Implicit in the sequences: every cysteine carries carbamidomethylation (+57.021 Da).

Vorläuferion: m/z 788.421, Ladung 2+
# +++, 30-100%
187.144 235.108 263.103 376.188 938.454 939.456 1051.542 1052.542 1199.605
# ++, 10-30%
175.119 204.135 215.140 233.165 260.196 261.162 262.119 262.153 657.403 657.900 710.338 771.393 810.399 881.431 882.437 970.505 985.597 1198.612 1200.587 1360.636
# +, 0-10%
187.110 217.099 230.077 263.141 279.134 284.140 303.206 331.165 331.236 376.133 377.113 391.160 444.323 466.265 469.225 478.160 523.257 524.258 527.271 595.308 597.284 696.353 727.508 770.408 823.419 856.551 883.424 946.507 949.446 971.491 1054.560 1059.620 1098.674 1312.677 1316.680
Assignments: y2 +LK = 260.196, y3 +A = 331.236, y4 +L = 444.323, y7 +GLL = 727.508, y8 +E = 856.551, y9 +E = 985.597, y10 +L = 1098.674, b2 +ND = 230.077, b3 +M(ox) = 377.113, b4 +T = 478.160
Leading candidate: NDM(ox)TLEEGLLLALK
Est. probability: 90%
Formula: C68H118N16O24S
Intensity explained: 7%
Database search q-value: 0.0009
Order not shown by the fragments: N1-D2, G8-L10, L13-K14
Further peaks fit a co-eluting peptide: DFLFLGANVQYMR, 2+, precursor 787.40. Ions: y1 = 175.119, b2 = 263.103, b3 = 376.188, y3 = 469.225, b4 = 523.257, y4 = 597.284, y5 = 696.353, y6 = 810.399, y7 = 881.431, y8 = 938.454, y9 = 1051.542, y10 = 1198.612

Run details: The proteins underwent trypsin digestion. Fragmentation: HCD.